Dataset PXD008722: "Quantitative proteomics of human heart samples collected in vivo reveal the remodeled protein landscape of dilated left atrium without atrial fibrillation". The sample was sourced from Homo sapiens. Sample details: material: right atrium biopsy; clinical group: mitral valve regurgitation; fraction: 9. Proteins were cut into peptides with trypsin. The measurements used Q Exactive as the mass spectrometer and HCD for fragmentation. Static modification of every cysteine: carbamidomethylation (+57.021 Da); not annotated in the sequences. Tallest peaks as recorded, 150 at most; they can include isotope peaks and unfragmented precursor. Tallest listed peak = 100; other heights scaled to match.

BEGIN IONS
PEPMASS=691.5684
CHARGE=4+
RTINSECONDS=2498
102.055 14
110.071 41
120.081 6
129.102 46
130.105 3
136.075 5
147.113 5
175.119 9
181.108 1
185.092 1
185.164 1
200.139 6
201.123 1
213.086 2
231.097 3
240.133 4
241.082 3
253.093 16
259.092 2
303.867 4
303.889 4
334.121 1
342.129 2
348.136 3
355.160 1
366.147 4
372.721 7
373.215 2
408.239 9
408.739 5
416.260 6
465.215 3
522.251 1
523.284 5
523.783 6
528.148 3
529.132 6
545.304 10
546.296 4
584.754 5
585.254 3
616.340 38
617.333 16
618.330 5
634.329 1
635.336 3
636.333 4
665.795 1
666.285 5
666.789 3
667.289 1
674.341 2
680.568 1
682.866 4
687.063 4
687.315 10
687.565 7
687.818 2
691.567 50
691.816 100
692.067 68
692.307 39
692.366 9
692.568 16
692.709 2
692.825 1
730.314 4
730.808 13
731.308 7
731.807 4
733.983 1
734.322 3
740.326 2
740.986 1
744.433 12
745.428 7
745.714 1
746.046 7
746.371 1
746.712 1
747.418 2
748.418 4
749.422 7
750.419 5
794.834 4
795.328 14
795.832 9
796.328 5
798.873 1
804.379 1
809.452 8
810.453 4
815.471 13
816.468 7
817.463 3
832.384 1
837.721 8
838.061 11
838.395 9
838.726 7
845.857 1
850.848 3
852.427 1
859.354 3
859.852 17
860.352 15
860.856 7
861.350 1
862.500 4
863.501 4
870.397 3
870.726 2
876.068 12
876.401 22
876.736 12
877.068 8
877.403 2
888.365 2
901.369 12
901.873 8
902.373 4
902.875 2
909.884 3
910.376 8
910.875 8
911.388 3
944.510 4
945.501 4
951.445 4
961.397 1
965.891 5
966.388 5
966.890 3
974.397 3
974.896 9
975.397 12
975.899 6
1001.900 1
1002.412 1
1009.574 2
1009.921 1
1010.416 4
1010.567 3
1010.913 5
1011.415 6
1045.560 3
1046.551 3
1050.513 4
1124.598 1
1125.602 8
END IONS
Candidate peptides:
* HDCDLLREQ[+0.9840]YEEETEAKAELQR - 0.90
PTMs: deamidation on Q9
Monoisotopic mass: 2762.2454 Da
Precursor error: -0.3 ppm
Cleavages seen: 15 of 21
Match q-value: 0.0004
Observed mass: 2762.244 Da
Interpreted peaks: 102.055 immonium E; 110.071 immonium H; 136.075 immonium Y; 175.119 y1; 200.139 internal-AK; 213.086 internal-ET-H2O; 231.097 internal-ET; 241.082 internal-EQ[+0.9840]-H2O; 253.093 b2; 259.092 internal-EQ[+0.9840]; 372.721 y6++; 408.239 y7++; 408.739 y7++ M+1; 416.260 y3; 523.284 y9++; 523.783 y9++ M+1; 528.148 b4; 545.304 y4; 584.754 b9++; 585.254 b9++ M+1; 616.340 y5; 666.285 b10++; 666.789 b10++ M+1; 667.289 b10++ M+2; 687.063 prec-H2O++++; 687.315 prec-NH3++++; 687.565 prec-NH3++++ M+1; 687.818 prec-NH3++++ M+2; 691.567 prec++++; 691.816 prec++++ M+1; 692.067 prec++++ M+2; 730.808 b11++; 731.308 b11++ M+1; 731.807 b11++ M+2; 740.326 b18+++; 744.433 y6; 746.046 y18+++; 795.328 b12++; 795.832 b12++ M+1; 796.328 b12++ M+2; 815.471 y7; 816.468 y7 M+1; 837.721 y20+++; 838.061 y20+++ M+1; 838.395 y20+++ M+2; 838.726 y20+++ M+3; 850.848 b13-H2O++; 859.852 b13++; 860.352 b13++ M+1; 860.856 b13++ M+2; 861.350 b13++ M+3; 876.068 y21+++; 876.401 y21+++ M+1; 876.736 y21+++ M+2; 877.068 y21+++ M+3; 901.369 b14-H2O++; 901.873 b14-H2O++ M+1; 902.373 b14-H2O++ M+2; 902.875 b14-H2O++ M+3; 910.376 b14++; 910.875 b14++ M+1; 944.510 y8; 965.891 b15-H2O++; 966.388 b15-H2O++ M+1; 966.890 b15-H2O++ M+2; 974.896 b15++; 975.397 b15++ M+1; 975.899 b15++ M+2; 1001.900 b16-NH3++; 1010.416 b16++; 1010.913 b16++ M+1; 1011.415 b16++ M+2; 1045.560 y9